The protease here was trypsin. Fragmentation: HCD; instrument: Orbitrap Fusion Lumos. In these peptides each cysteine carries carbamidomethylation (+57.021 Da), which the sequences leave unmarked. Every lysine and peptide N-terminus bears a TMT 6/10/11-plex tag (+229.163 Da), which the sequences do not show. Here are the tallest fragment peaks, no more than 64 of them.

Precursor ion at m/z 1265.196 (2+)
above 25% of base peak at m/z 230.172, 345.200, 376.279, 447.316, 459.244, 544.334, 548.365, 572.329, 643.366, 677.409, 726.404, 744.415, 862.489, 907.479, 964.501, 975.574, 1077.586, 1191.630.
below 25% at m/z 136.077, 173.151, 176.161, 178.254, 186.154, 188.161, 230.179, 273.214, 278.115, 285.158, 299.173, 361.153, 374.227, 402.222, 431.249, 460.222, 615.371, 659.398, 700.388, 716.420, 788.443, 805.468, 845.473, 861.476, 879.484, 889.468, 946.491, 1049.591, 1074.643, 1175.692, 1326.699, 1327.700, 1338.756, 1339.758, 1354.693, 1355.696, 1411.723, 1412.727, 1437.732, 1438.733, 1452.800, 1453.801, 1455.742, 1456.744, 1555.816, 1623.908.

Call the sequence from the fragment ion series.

Precursor neutral mass is 2528.377 Da (m/z 1265.196, charge state 2+).

y series, C-terminal end first, starting from the mass of water plus a proton (19.018):
y1 376.279: +357.261 = K(+229.16)
y2 447.316: +71.037 = A
y3 548.365: +101.049 = T
y4 677.409: +129.044 = E
y5 805.468: +128.059 = Q
y6 862.489: +57.021 = G
y7 975.574: +113.085 = L/I
y8 1074.643: +99.069 = V
y9 1175.692: +101.049 = T
y10 1338.756: +163.064 = Y
y11 1452.800: +114.044 = N
Subtracting the last y ion from MH+: 1076.58 = an unread stretch

Here is the b series, read from the N-terminus and starting from a proton (1.007):
b1 345.200: +344.193 = D with the terminal +229.16
b2 402.222: +57.022 = G
b3 459.244: +57.022 = G
b4 572.329: +113.085 = L/I
b5 643.366: +71.037 = A
b6 744.415: +101.049 = T
b7 907.479: +163.064 = Y
b8 964.501: +57.022 = G
b9 1077.586: +113.085 = L/I
b10 1191.630: +114.044 = N
b11 1354.693: +163.063 = Y
b12 1455.742: +101.049 = T

The peptide that matches is DGGLATYGINYTVLGQETAK, with a calculated mass of 2528.353 Da. The ladders do not distinguish L from I.

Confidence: 0.99
Peaks accounted for:
136.077 imm(Y)
230.172 tag ion
278.115 internal NY
285.158 internal GIN
299.173 internal LGQ
345.200 b1
374.227 a2
376.279 y1
402.222 b2
431.249 a3
447.316 y2
459.244 b3
544.334 a4
548.365 y3
572.329 b4
615.371 a5
643.366 b5
659.398 y4-H2O
677.409 y4
716.420 a6
726.404 b6-H2O
744.415 b6
788.443 y5-NH3
805.468 y5
862.489 y6
879.484 a7
889.468 b7-H2O
907.479 b7
946.491 b8-H2O
964.501 b8
975.574 y7
1049.591 a9
1074.643 y8
1077.586 b9
1175.692 y9
1191.630 b10
1326.699 a11
1327.700 a11 isotope
1338.756 y10
1339.758 y10 isotope
1354.693 b11
1355.696 b11 isotope
1437.732 b12-H2O
1452.800 y11
1453.801 y11 isotope
1455.742 b12
1456.744 b12 isotope